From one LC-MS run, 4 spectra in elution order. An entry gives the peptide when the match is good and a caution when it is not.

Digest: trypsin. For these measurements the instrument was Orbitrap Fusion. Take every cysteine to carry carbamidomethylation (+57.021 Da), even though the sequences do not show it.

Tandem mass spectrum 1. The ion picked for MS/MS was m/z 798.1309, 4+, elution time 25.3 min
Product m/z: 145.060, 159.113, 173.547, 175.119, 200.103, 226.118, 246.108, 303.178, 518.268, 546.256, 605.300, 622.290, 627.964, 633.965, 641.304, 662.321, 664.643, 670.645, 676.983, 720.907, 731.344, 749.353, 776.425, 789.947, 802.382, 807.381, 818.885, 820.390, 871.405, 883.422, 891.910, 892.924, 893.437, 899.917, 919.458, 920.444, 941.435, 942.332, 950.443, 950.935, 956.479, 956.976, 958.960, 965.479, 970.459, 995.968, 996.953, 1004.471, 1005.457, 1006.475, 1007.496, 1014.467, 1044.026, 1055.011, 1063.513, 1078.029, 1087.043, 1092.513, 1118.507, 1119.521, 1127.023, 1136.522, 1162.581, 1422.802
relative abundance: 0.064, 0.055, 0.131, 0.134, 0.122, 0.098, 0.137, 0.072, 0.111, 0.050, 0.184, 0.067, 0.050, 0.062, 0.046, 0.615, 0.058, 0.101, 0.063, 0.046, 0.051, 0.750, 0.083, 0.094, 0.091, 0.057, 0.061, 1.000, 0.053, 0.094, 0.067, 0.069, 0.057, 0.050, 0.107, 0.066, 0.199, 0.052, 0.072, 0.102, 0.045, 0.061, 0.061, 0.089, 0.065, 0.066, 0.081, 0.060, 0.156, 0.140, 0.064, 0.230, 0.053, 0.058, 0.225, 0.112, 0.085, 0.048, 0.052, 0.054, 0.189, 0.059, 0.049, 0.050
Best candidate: SGTPAVGAHRKS(ph)PTADQGTQVGSVASGSSQQR [0.90]; else SGTPAVGAHRKSPT(ph)ADQGTQVGSVASGSSQQR [0.05]
Peak assignments (first sequence):
y8	820.390
y7	749.353
y6	662.321
b20²⁺	1014.467
y11	1063.513
b19-H2O²⁺	941.435
b23-H2O²⁺	1127.023
y5	605.300
b20-H2O²⁺	1005.457
b3	246.108
y1	175.119
y4	518.268
y9	919.458
y8-H2O	802.382
b20-H3PO4²⁺	965.479
b23-H3PO4²⁺	1087.043
b19²⁺	950.443
y2	303.178
b2	145.060
b19³⁺	633.965
b16²⁺	807.381
b17²⁺	871.405
y7-H2O	731.344
b18²⁺	899.917
y12	1162.581
b22²⁺	1092.513

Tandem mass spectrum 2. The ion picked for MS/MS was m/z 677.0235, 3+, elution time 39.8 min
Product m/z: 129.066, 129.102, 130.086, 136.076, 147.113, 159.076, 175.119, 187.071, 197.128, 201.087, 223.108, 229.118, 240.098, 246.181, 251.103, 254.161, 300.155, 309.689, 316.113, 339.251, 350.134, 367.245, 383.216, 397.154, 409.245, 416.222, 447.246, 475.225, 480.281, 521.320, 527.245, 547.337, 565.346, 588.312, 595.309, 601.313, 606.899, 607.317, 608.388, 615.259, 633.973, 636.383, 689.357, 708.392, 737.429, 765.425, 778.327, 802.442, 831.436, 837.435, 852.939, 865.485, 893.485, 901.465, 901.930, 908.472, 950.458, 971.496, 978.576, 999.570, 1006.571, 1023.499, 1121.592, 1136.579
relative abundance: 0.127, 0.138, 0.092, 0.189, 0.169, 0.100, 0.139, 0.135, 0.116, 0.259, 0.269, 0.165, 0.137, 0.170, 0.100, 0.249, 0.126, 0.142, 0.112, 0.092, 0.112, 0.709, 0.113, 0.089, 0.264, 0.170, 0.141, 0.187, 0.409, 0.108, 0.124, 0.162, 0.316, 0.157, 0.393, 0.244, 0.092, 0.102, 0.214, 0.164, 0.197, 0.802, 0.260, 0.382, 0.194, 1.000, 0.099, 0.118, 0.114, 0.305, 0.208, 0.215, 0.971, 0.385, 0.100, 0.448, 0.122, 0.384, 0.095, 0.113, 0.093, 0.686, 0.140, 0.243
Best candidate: R(me)PVPTAEQLDAELDAYVK [0.85]
Peak assignments:
b7	765.425
b8	893.485
b6	636.383
b3	367.245
y9	1023.499
y8	908.472
y4	480.281
y5	595.309
y6	708.392
b5	565.346
y7	837.435
y3	409.245
int AE	201.087
y10	1136.579
a8	865.485
a6	608.388
a7	737.429
Imm-Y	136.076
y2	246.181
y1	147.113
int LD	229.118
b5-H2O	547.337
b6-H2O²⁺	309.689
b8²⁺	447.246
b10	1121.592
b3-H2O²⁺	175.119
y1-H2O	129.102
int DA	187.071
int LDA	300.155
int PTAEQ	527.245
int PV	197.128
b7²⁺	383.216
int DAE	316.113
int DAY	350.134
int DA-CO	159.076
a9	978.576
b9	1006.571
y1-NH3	130.086
a3	339.251

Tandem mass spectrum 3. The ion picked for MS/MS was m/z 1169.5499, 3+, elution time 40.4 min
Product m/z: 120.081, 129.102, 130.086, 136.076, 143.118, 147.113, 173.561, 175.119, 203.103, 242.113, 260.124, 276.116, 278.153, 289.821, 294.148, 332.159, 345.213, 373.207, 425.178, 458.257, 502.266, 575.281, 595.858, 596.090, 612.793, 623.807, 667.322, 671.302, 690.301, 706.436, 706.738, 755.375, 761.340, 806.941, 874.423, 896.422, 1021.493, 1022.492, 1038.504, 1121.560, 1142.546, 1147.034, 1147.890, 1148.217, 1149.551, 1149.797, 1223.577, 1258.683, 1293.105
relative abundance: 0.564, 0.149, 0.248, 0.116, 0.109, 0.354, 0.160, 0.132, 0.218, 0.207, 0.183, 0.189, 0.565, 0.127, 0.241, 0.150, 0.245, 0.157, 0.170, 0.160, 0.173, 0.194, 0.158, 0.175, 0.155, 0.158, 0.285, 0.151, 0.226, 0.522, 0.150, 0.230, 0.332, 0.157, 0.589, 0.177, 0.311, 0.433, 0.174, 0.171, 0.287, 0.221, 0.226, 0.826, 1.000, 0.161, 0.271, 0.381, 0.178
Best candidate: FRCPEALFQPSFLGM(ox)EANGIHETTYNSIMK at M+2 [0.60]; else FRCPEALFQPSFLGM(ox)EAN(deam)GIHETTYNSIMK at M+1 [0.30]
Peak assignments (first sequence):
b9	1149.551
b7	874.423
y2	278.153
Imm-F	120.081
b8 isotope	1022.492
y1	147.113
b6	761.340
b8	1021.493
b11²⁺	667.322
y10	1223.577
y1-NH3	130.086
y6	755.375
b5	690.301
int TT	203.103
b9²⁺	575.281
int PSFLG	502.266
a9	1121.560
b10²⁺	623.807
int PSF	332.159
y1-H2O	129.102
Imm-Y	136.076

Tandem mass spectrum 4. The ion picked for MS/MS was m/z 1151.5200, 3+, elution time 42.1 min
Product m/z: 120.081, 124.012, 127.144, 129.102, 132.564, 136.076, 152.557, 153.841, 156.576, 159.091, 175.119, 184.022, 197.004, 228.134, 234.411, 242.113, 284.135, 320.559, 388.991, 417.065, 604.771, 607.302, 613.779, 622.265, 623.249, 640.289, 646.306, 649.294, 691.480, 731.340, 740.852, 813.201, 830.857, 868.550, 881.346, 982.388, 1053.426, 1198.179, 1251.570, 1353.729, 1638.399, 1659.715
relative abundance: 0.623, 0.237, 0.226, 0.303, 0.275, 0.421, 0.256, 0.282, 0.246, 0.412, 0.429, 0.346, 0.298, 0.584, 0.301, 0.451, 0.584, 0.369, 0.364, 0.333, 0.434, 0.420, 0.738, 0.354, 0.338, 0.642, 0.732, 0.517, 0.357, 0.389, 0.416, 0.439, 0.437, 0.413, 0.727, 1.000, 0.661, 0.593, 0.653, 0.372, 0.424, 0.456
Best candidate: QTFPGHESDINAVTFFPSGFAFATGSDDATCR at M+2 [0.90]
Peak assignments:
y9	982.388
b11²⁺	613.779
y8	881.346
y10	1053.426
b12-H2O²⁺	640.289
Imm-F	120.081
b12²⁺	649.294
y16	1659.715
int PSG	242.113
b11-H2O²⁺	604.771
y1	175.119
b14-NH3²⁺	740.852
y5	622.265